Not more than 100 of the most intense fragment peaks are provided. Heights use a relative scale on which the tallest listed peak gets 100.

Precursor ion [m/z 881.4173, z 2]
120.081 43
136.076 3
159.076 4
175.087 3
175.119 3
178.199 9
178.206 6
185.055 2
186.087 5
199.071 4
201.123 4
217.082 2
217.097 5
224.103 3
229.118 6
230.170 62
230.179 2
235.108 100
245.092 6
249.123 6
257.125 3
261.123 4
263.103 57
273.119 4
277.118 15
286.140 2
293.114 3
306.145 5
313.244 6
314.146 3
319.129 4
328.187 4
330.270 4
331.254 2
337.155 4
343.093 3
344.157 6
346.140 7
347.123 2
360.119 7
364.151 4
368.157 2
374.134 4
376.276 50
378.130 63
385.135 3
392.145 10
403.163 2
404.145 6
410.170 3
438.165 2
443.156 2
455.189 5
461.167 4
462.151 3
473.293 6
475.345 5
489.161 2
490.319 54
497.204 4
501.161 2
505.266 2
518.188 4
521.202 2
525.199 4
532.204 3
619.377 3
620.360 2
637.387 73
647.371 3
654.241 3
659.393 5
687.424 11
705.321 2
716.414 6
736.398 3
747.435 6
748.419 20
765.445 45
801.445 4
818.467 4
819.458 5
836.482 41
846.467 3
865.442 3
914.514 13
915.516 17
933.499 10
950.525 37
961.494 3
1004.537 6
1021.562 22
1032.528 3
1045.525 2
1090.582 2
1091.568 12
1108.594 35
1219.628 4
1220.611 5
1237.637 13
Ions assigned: 376.276 [y1 +K[+229.1629]] | 490.319 [y2 +N] | 637.387 [y3 +F] | 765.445 [y4 +Q] | 836.482 [y5 +A] | 950.525 [y6 +N] | 1021.562 [y7 +A] | 1108.594 [y8 +S] | 1237.637 [y9 +E] | 263.103 [b2 +DF] | 378.130 [b3 +D] | 525.199 [b4 +F] | 654.241 [b5 +E] | 473.293 [y2-NH3] | 619.377 [y3-H2O] | 620.360 [y3-NH3] | 747.435 [y4-H2O] | 748.419 [y4-NH3] | 819.458 [y5-NH3] | 933.499 [y6-NH3] | 1004.537 [y7-NH3] | 1090.582 [y8-H2O] | 1091.568 [y8-NH3] | 1219.628 [y9-H2O] | 1220.611 [y9-NH3] | 245.092 [b2-H2O] | 360.119 [b3-H2O] | 235.108 [a2] | 497.204 [a4] | 159.076 [internal SA] | 186.087 [internal AN] | 199.071 [internal ES-H2O] | 217.082 [internal ES] | 249.123 [internal FE-CO] | 257.125 [internal ANA] | 273.119 [internal SAN] | 277.118 [internal FE] | 314.146 [internal NAQ] | 344.157 [internal SANA] | 346.140 [internal FES-H2O] | 364.151 [internal FES] | 374.134 [internal DFE-H2O] | 392.145 [internal DFE] | 410.170 [internal FDF] | 120.081 [imm. F] | 230.170 [cleaved tag]
Likeliest peptide: DFDFESANAQFNK[+229.1629] [0.99]
Chemical formula: C76[13C]4H113N18[15N]O26
Calculated mass: 1760.8209 Da
Error: -0.5 ppm
Explained intensity: 80%
Bonds covered: 11 of 12
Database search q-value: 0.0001
Protein's organism: Mus musculus
Neutral mass: 1760.820 Da

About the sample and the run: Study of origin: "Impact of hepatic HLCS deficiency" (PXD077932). The sample analysed here came from Mus musculus. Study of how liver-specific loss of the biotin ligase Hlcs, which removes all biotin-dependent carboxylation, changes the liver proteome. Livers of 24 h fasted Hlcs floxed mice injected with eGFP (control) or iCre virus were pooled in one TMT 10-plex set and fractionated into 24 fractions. The sample: run type: fraction series; material: liver; genotype: Hlcs floxed; time: 24 h fasted; tmt mix: eGFP-injected control and iCre-injected Hlcs liver knockout; fraction: 19. The digesting enzyme was trypsin. Precursors were fragmented using HCD; instrument: Orbitrap Fusion Lumos.